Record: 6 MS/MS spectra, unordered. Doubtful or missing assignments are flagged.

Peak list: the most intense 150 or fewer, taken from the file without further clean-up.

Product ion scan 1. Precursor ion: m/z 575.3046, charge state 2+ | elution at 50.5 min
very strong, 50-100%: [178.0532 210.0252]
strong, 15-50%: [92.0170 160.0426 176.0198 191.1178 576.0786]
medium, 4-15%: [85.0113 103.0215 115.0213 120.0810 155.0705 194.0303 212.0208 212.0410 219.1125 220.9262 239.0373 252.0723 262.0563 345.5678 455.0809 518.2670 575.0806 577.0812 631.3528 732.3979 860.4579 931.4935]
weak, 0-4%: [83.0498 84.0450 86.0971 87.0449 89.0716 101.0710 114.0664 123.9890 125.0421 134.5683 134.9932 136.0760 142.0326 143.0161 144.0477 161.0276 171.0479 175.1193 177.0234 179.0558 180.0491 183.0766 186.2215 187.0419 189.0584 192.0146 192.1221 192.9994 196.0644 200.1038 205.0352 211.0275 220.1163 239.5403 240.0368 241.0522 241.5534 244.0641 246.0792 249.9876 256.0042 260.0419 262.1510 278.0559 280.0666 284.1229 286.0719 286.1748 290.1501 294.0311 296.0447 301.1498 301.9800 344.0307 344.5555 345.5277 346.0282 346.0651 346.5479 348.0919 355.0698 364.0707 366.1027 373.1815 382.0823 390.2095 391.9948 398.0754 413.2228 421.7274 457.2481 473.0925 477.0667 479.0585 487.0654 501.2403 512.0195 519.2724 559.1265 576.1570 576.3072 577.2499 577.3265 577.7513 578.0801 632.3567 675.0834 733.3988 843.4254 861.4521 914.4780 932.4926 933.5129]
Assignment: AFAQTLQQSR (0.99)
Calculated mass: 1148.5938 Da
Bond coverage: 8 of 9
Order taken from the database: A1-F2
Fragment annotation: 175.12 y1, 262.15 y2, 390.21 y3, 518.27 y4, 631.35 y5, 732.40 y6, 860.46 y7, 931.49 y8, 219.11 b2, 290.15 b3, 373.18 y3-NH3, 843.43 y7-NH3, 421.73 y7-H2O^2, 457.25 y8-H2O^2, 501.24 b5-H2O, 191.12 a2, 84.05 imm. Q-NH3, 86.10 imm. L/I, 101.07 imm. Q, 120.08 imm. F, 192.12 a2+i, 220.12 b2+i, 519.27 y4+i, 632.36 y5+i, 733.40 y6+i, 932.49 y8+i

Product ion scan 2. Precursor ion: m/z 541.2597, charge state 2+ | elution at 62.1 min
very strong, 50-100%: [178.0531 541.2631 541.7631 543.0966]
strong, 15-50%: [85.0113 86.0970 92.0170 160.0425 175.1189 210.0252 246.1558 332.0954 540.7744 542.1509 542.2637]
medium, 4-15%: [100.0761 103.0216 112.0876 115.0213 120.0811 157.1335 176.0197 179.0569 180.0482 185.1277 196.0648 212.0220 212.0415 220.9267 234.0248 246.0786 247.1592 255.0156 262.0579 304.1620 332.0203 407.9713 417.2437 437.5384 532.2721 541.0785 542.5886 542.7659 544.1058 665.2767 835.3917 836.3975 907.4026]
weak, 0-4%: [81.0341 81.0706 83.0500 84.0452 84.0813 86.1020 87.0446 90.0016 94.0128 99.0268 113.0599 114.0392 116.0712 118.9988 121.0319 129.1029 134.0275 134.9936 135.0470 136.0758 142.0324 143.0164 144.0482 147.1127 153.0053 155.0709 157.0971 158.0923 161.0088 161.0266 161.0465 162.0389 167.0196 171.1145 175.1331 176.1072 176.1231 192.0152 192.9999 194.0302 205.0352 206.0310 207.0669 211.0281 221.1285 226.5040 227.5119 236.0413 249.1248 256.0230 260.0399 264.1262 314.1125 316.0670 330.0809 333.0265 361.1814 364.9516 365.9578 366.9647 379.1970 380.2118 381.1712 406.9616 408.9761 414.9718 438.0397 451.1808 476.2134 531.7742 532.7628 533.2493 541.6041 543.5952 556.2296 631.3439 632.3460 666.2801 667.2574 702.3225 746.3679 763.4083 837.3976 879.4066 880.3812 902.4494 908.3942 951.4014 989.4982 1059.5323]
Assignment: LAEDVDLER with a sodium ion in place of a proton (+21.982 Da); the site is not settled (0.75)
Fragment annotation: 175.12 y1, 304.16 y2, 417.24 y3, 532.27 y4, 631.34 y5, 746.37 y6, 185.13 b2, 451.18 b4, 665.28 b6, 907.40 b8, 158.09 y1-NH3, 951.40 y8-NH3, 157.13 a2, 879.41 a8, 541.26 prec^2, 84.05 imm. E-H2O, 86.10 imm. L/I, 112.09 imm. R-NH3, 541.76 prec^2+i, 542.26 prec^2+2i, 542.77 prec^2+3i, 632.35 y5+i, 666.28 b6+i

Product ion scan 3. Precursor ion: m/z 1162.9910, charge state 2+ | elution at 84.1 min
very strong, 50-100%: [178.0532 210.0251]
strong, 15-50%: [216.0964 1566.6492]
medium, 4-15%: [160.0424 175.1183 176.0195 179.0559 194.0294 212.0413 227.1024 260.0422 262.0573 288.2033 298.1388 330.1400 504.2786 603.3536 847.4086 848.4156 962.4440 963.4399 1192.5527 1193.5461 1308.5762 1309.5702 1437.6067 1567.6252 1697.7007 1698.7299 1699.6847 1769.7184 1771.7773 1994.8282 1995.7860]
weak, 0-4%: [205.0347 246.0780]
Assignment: SQNPEAMEEDMVDDEVSEIR as its M+2 isotope (0.90)
Calculated mass: 2321.9628 Da
Bond coverage: 9 of 19
Order taken from the database: S1-Q2, P4-D10, M11-V12, D14-E15, S17-E18
Fragment annotation: 175.12 y1, 288.20 y2, 504.28 y4, 603.35 y5, 847.41 y7, 962.44 y8, 1192.55 y10, 216.10 b2, 330.14 b3, 848.42 y7+i, 963.44 y8+i, 1193.55 y10+i

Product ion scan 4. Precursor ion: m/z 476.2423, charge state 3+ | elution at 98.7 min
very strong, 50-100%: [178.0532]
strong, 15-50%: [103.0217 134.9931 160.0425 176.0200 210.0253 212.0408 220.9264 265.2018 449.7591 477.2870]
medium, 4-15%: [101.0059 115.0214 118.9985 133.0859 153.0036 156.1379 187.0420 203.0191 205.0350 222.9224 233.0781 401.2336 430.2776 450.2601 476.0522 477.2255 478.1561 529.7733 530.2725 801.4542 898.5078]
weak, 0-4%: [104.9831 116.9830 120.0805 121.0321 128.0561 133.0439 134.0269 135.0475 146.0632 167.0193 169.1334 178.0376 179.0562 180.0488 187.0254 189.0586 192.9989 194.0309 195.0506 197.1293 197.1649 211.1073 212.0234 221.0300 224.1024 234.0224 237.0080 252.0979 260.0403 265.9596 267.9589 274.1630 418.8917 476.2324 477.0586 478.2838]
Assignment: DGPVC(+57.02)PPSNKLSR (0.60)
Fragment annotation: 801.45 y7, 401.23 y7^2, 898.51 y8, 449.76 y8^2, 529.77 y9^2, 418.89 y11^3, 252.10 b3-H2O, 133.04 imm. C(cam), 450.26 y8^2+i, 530.27 y9^2+i

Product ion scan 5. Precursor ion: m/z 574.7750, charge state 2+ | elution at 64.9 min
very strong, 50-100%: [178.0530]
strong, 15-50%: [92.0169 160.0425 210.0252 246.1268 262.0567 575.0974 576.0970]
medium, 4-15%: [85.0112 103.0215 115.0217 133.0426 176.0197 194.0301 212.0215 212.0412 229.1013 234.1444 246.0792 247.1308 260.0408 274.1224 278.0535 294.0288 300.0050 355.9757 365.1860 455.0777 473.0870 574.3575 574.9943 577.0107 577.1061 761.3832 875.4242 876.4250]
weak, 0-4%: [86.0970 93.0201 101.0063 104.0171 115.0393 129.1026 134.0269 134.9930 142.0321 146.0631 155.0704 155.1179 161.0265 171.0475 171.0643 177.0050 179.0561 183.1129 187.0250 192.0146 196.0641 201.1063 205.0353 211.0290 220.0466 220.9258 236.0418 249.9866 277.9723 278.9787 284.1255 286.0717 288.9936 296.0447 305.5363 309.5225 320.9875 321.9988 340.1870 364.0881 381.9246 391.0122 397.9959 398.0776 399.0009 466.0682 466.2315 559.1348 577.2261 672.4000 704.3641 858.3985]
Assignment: C(+57.02)INGPEIMSK (0.65)
Fragment annotation: 234.14 y2, 365.19 y3, 704.36 y6, 761.38 y7, 875.42 y8, 274.12 b2, 129.10 y1-H2O, 858.40 y8-NH3, 133.04 a1, 246.13 a2, 86.10 imm. L/I, 247.13 a2+i, 876.43 y8+i

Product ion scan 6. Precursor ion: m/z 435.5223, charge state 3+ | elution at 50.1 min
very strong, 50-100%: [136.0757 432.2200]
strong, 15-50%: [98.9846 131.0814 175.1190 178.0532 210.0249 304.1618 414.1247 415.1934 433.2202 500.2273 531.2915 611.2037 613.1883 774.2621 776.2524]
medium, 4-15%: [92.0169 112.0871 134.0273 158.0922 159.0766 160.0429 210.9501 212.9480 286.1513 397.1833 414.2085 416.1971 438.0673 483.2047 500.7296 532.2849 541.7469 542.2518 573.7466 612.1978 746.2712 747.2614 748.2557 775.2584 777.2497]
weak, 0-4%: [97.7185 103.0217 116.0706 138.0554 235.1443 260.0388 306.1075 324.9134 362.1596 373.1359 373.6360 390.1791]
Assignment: SAM(+15.99)PEGYVQER, carrying a sodium ion in place of a proton (+21.982 Da) at an undetermined site (0.90)
Source protein: Green fluorescent protein (GFP, P42212)
Fragment annotation: 175.12 y1, 304.16 y2, 432.22 y3, 531.29 y4, 500.23 y8^2, 573.75 y9^2, 159.08 b2, 306.11 b3, 611.20 b6, 158.09 y1-NH3, 286.15 y2-H2O, 414.21 y3-H2O, 415.19 y3-NH3, 541.75 y9-CH4SO^2, 131.08 a2, 112.09 imm. R-NH3, 136.08 imm. Y, 416.20 y3-NH3+i, 433.22 y3+i, 500.73 y8^2+i, 542.25 y9-CH4SO^2+i

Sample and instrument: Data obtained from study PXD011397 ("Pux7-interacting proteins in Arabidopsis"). The biological source of the sample is Arabidopsis thaliana. Conditions of this sample: material: seedlings; medium: liquid GM medium; extract: GFP-Trap pull-down eluate. Proteolysis was carried out with trypsin. How were the spectra acquired? On Q Exactive, using HCD.